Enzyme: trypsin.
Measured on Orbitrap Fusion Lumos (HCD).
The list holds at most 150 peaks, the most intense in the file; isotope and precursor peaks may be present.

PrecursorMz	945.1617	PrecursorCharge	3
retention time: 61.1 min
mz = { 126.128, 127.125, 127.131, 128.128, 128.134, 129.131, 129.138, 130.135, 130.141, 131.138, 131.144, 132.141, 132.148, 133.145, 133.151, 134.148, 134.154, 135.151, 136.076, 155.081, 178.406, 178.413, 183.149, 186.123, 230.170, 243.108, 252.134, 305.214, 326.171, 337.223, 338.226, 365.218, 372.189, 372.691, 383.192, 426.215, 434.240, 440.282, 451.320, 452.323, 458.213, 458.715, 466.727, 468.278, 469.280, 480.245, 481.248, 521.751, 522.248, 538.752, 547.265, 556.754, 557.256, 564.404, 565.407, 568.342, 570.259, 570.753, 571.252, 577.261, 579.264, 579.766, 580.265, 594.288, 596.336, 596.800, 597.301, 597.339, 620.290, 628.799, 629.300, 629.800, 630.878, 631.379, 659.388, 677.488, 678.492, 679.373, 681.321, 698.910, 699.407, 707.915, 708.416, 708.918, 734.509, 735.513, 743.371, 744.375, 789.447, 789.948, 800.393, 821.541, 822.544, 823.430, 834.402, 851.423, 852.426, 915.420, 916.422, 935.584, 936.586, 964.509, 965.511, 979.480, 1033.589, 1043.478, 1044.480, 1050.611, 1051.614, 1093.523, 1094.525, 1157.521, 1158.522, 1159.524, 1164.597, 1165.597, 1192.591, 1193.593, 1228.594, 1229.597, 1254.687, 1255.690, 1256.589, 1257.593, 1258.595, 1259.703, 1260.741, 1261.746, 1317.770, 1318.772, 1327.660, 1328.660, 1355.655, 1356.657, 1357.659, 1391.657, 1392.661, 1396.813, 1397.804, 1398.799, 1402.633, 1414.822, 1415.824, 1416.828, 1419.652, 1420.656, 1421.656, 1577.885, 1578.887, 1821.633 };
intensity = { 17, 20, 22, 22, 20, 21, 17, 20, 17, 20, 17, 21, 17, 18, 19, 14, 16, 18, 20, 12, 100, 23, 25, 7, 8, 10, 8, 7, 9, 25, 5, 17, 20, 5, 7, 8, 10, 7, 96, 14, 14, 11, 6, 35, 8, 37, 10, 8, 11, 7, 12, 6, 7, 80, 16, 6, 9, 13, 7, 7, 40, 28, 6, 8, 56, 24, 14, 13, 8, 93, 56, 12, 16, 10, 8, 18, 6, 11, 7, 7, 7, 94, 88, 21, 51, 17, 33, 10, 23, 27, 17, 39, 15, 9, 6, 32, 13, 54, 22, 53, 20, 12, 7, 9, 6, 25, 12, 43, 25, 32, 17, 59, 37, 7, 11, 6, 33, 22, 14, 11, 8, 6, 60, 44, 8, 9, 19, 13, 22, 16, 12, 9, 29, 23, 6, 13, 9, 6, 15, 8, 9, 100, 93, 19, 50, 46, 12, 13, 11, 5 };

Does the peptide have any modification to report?
Yes, it is modified: a TMTpro tag on the N-terminus, oxidation on M3 and a TMTpro tag on K20.

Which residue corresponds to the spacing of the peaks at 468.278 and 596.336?
The residue mass of glutamine (Q) is 128.059, which matches the gap of 128.058.

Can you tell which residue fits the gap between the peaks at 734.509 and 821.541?
Between the peaks lies a gap of 87.032, matching serine (S), for which the residue mass is 87.032.

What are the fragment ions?
451.320 = y1 +K[+304.2071]; 564.404 = y2 +L; 677.488 = y3 +L; 734.509 = y4 +G; 821.541 = y5 +S; 935.584 = y6 +N; 1050.611 = y7 +D; 1260.741 = y9 +PI; 630.878 = y9(2+); 1317.770 = y10 +G; 659.388 = y10(2+); 1414.822 = y11 +P; 707.915 = y11(2+); 1577.885 = y12 +Y; 789.447 = y12(2+); 468.278 = b1 +[+304.2071]-Y; 596.336 = b2 +Q; 743.371 = b3 +M[+15.9949]; 800.393 = b4 +G; 915.420 = b5 +D; 1043.478 = b6 +Q; 1157.521 = b7 +N; 1256.589 = b8 +V; 1419.652 = b9 +Y; 1033.589 = y7-NH3; 1396.813 = y11-H2O; 1397.804 = y11-NH3; 698.910 = y11-H2O(2+); 699.407 = y11-NH3(2+); 679.373 = b3-CH4SO; 851.423 = b5-CH4SO; 979.480 = b6-CH4SO; 1093.523 = b7-CH4SO; 1192.591 = b8-CH4SO; 1355.655 = b9-CH4SO; 1402.633 = b9-NH3; 440.282 = a1; 568.342 = a2; 1228.594 = a8; 1391.657 = a9; 155.081 = int PG; 243.108 = int QN; 252.134 = int PGP; 326.171 = int PID; 365.218 = int PGPI; 372.189 = int NSGL; 383.192 = int GPID; 480.245 = int PGPID; 594.288 = int PGPIDN; 136.076 = Imm-Y; 305.214 = tag ion; 126.128 = reporter ion; 127.125 = reporter ion; 127.131 = reporter ion; 128.128 = reporter ion; 128.134 = reporter ion; 129.131 = reporter ion; 129.138 = reporter ion; 130.135 = reporter ion; 130.141 = reporter ion; 131.138 = reporter ion; 131.144 = reporter ion; 132.141 = reporter ion; 132.148 = reporter ion; 133.145 = reporter ion; 133.151 = reporter ion; 134.148 = reporter ion; 134.154 = reporter ion; 135.151 = reporter ion; 452.323 = y1 iso1; 469.280 = b1 iso1; 481.248 = int PGPID iso1; 565.407 = y2 iso1; 597.339 = b2 iso1; 631.379 = y9(2+) iso1; 678.492 = y3 iso1; 708.416 = y11(2+) iso1; 708.918 = y11(2+) iso2; 735.513 = y4 iso1; 744.375 = b3 iso1; 789.948 = y12(2+) iso1; 822.544 = y5 iso1; 852.426 = b5-CH4SO iso1; 916.422 = b5 iso1; 936.586 = y6 iso1; 1044.480 = b6 iso1; 1051.614 = y7 iso1; 1094.525 = b7-CH4SO iso1; 1158.522 = b7 iso1; 1159.524 = b7 iso2; 1193.593 = b8-CH4SO iso1; 1229.597 = a8 iso1; 1257.593 = b8 iso1; 1258.595 = b8 iso2; 1261.746 = y9 iso1; 1318.772 = y10 iso1; 1356.657 = b9-CH4SO iso1; 1357.659 = b9-CH4SO iso2; 1392.661 = a9 iso1; 1398.799 = y11-NH3 iso1; 1415.824 = y11 iso1; 1416.828 = y11 iso2; 1420.656 = b9 iso1; 1421.656 = b9 iso2; 1578.887 = y12 iso1

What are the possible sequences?
[+304.2071]-YQM[+15.9949]GDQNVYPGPIDNSGLLK[+304.2071] (99%)

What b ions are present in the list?
b1, b2, b3, b4, b5, b6, b7, b8 and b9.

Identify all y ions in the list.
y1, y2, y3, y4, y5, y6, y7, y9, y10, y11 and y12.

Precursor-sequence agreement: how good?
The error is +0.7 ppm relative to the theoretical m/z of 945.1611.